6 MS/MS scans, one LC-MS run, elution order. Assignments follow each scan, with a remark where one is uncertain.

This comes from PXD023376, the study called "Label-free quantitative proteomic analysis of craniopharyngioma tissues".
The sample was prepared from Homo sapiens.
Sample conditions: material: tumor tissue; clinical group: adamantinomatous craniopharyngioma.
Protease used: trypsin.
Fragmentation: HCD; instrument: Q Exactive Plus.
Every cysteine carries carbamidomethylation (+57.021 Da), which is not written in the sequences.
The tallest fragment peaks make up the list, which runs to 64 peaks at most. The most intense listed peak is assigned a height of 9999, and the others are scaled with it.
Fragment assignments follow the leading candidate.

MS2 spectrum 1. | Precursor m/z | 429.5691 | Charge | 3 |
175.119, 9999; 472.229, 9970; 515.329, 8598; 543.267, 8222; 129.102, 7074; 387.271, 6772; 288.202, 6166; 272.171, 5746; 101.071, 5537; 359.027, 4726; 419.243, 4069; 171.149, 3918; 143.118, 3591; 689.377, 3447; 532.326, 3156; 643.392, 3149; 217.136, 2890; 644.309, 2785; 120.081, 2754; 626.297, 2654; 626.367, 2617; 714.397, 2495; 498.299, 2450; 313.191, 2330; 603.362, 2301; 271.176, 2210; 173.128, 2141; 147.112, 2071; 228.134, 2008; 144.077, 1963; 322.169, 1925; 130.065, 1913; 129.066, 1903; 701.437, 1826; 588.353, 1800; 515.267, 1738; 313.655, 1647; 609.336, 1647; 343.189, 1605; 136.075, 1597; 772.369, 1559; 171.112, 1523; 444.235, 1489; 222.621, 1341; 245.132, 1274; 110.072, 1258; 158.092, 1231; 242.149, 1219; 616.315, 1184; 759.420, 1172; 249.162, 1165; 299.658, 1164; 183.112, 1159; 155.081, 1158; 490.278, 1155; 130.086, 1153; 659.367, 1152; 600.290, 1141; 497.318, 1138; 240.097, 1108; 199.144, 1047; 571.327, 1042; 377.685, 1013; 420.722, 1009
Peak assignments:
* 175.119 = y1
* 288.202 = y2
* 387.271 = y3
* 515.329 = y4
* 643.392 = y5
* 343.189 = b2
* 472.229 = b3
* 543.267 = b4
* 644.309 = b5
* 772.369 = b6
* 158.092 = y1-NH3
* 271.176 = y2-NH3
* 497.318 = y4-H2O
* 498.299 = y4-NH3
* 626.367 = y5-NH3
* 626.297 = b5-H2O
* 313.655 = b5-H2O++
* 377.685 = b6-H2O++
* 444.235 = a3
* 616.315 = a5
* 228.134 = int QV
* 101.071 = imm(Q)
Proposed sequence: RWEATQQVLR (confident)
Chemical formula: C56H91N19O16 | Explained intensity: 48% | Taxon: Homo sapiens

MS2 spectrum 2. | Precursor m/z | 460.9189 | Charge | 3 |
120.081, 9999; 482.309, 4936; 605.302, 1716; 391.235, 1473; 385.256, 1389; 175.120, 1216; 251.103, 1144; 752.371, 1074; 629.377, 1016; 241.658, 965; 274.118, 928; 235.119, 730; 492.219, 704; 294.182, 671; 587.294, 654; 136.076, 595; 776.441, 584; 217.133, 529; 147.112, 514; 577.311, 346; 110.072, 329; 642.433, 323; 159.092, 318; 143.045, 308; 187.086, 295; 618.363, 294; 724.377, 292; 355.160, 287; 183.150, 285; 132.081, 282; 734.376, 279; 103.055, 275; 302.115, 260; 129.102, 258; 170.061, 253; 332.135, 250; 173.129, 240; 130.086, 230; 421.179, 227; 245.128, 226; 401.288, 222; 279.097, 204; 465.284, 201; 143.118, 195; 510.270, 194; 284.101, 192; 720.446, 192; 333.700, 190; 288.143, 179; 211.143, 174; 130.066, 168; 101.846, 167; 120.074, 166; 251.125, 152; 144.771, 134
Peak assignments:
* 175.120 = y1
* 385.256 = y3
* 482.309 = y4
* 241.658 = y4++
* 629.377 = y5
* 776.441 = y6
* 235.119 = b2
* 421.179 = b4
* 492.219 = b5
* 605.302 = b6
* 752.371 = b7
* 465.284 = y4-NH3
* 332.135 = b3-H2O
* 587.294 = b6-H2O
* 577.311 = a6
* 724.377 = a7
* 183.150 = int PL-CO
* 211.143 = int PL
* 217.133 = int FP-CO
* 245.128 = int FP
* 355.160 = int PDAA
* 110.072 = imm(H)
* 120.081 = imm(F)
Proposed sequence: HPDAALFFPPLR (confident)
Chemical formula: C67H97N17O15 | Explained intensity: 71% | Taxon: Homo sapiens

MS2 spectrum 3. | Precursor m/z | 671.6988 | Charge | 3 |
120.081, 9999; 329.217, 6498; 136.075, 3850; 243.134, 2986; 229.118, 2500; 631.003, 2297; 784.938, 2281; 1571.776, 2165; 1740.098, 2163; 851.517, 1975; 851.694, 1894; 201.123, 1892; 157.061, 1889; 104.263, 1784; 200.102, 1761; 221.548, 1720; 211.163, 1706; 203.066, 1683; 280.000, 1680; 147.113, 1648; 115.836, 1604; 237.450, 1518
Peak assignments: no assignments
Proposed sequence: unknown

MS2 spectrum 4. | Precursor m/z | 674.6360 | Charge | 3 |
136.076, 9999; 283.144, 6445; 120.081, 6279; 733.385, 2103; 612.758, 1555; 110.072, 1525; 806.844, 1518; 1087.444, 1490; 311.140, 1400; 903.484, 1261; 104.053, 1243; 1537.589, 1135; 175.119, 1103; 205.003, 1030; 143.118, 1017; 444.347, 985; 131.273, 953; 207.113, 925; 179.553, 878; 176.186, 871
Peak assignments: no assignments
Proposed sequence: unassigned

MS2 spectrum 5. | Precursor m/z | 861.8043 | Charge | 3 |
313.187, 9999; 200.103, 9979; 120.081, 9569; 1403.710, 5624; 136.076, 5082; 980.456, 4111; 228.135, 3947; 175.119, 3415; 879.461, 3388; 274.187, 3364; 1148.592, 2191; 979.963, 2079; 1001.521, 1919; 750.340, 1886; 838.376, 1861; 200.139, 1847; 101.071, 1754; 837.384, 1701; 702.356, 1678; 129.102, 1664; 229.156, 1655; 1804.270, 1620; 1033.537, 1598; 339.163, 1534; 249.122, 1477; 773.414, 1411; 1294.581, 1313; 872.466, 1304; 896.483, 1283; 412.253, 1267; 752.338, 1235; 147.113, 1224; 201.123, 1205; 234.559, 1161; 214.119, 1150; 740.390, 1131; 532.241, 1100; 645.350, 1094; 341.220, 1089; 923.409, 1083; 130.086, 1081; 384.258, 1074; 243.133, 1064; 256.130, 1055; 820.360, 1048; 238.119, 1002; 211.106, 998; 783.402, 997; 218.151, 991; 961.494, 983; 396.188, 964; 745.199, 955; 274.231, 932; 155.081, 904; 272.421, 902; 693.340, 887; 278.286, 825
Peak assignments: no assignments
Proposed sequence: none found

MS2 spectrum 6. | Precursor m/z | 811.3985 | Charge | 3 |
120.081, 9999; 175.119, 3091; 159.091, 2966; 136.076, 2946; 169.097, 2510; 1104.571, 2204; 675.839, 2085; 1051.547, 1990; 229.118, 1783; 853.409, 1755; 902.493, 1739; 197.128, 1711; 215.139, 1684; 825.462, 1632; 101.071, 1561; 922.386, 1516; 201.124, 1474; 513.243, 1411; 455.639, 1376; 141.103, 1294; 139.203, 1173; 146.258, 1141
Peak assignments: no assignments
Proposed sequence: no confident match